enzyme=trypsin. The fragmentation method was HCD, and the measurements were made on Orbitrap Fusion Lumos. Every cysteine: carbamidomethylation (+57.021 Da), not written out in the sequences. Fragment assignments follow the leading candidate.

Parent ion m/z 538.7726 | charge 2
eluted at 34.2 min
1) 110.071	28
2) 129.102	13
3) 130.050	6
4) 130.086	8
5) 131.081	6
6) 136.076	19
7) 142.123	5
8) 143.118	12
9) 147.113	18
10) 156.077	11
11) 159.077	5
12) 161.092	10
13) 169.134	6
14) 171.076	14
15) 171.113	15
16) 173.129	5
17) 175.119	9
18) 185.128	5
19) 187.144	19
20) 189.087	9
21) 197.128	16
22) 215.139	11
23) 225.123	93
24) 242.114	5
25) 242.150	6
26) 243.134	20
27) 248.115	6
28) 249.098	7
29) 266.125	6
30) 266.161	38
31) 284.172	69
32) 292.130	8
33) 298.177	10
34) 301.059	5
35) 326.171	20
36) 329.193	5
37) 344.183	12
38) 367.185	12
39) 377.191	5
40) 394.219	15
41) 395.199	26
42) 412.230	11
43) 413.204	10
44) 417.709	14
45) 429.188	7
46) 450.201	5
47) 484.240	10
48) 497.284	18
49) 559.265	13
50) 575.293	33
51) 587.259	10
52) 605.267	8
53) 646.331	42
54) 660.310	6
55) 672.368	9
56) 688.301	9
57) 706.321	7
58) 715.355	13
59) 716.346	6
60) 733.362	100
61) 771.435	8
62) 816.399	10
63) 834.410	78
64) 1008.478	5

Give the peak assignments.
y1 (147.113) | y2 (284.172) | y3 (412.230) | y4 (575.293) | y5 (646.331) | y6 (733.362) | y6^2 (367.185) | y7 (834.410) | y7^2 (417.709) | b1 (130.050) | b2 (243.134) | b3 (344.183) | y1-H2O (129.102) | y1-NH3 (130.086) | y2-H2O (266.161) | y3-H2O (394.219) | y6-H2O (715.355) | y7-H2O (816.399) | b2-H2O (225.123) | b3-H2O (326.171) | b4-H2O (413.204) | b5-H2O (484.240) | a2 (215.139) | internal-SA-CO (131.081) | internal-SA (159.077) | internal-TS-CO (161.092) | internal-TS-H2O (171.076) | internal-TS (189.087) | internal-QH (266.125) | internal-YQ (292.130) | internal-YQH (429.188) | internal-SAYQ (450.201) | imm(H) (110.071) | imm(Y) (136.076)

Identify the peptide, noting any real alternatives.
[Acetyl]-SLTSAYQHK
Probability: 99%

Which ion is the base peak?
m/z 733.362 is identified as y6, representing the last 6 residues (SAYQHK), charge 1+.

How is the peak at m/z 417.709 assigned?
m/z 417.709 is identified as y7^2, representing the last 7 residues (TSAYQHK), charge 2+.

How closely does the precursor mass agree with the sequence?
The calculated m/z equals 538.7722; accordingly, the error equals +0.8 ppm.